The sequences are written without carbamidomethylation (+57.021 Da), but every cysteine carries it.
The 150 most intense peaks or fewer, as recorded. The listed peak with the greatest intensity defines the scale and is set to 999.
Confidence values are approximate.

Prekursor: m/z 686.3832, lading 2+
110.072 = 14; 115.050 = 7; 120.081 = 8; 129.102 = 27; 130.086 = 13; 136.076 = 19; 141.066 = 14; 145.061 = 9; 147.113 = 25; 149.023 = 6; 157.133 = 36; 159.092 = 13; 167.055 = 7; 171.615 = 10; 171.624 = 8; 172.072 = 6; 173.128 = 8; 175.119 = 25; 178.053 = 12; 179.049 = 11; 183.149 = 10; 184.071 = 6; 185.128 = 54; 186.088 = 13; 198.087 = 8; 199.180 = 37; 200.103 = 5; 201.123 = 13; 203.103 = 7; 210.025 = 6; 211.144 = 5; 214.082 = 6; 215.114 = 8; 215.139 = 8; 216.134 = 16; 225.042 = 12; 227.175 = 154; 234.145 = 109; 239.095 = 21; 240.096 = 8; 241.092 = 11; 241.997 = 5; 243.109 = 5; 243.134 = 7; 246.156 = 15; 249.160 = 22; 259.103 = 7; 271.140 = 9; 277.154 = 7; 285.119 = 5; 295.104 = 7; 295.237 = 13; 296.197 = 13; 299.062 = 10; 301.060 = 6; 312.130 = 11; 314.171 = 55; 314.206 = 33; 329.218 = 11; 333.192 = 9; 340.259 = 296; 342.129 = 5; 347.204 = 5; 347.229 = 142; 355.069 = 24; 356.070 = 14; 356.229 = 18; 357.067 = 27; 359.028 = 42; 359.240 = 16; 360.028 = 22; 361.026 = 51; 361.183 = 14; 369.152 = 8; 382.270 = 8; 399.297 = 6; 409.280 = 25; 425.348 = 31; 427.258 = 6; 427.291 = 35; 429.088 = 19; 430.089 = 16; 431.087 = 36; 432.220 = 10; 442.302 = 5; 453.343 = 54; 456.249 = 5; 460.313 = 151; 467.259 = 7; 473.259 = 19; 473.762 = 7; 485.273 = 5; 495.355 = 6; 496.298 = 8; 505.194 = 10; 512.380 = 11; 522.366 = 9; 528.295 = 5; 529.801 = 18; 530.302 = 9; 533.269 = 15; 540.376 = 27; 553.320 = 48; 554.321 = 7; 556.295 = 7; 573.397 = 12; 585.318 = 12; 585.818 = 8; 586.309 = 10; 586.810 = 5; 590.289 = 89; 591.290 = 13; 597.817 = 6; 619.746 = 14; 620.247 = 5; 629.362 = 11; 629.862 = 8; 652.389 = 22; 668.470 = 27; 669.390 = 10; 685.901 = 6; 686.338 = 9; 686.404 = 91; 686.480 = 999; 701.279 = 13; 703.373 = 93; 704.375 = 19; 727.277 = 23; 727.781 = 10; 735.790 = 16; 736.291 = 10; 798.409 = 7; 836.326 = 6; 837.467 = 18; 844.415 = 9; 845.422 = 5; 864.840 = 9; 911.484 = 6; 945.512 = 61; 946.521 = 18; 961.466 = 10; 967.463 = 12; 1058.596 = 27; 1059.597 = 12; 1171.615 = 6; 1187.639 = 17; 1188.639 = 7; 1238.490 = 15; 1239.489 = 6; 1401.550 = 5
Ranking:
1. ALEIK(gg)LGTAGER, probability 99%
PTMs: a diglycine remnant of ubiquitin on K5
Formula: C58H102N18O20
Monoisotopic mass: 1370.7518 Da
Precursor error: +0.1 ppm
Intensity explained: 16%
Cleavages seen: 9 of 11
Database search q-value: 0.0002
Observed mass: 1370.752 Da
Marked peaks:
157.133  a2
175.119  y1
185.128  b2
314.171  b3
361.183  y3
427.258  b4
432.220  y4
467.259  internal EIK(gg)-H2O
473.259  y8++
473.762  y8++ isotope
485.273  internal EIK(gg)
529.801  y9++
530.302  y9++ isotope
533.269  y5
585.318  y10-H2O++
585.818  y10-H2O++ isotope
590.289  y6
591.290  y6 isotope
669.390  b5
703.373  y7
704.375  y7 isotope
945.512  y8
946.521  y8 isotope
1058.596  y9
1059.597  y9 isotope
1187.639  y10
1188.639  y10 isotope

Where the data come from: This sample is of Phaffia rhodozyma origin. Sample details: strain: CBS 6938; genotype: wild type; material: cells; time: 12 h culture; extract: K-ε-GG ubiquitin remnant peptide enrichment. The proteins were cleaved with trypsin. Instrument = Q Exactive HF-X; fragmentation = HCD.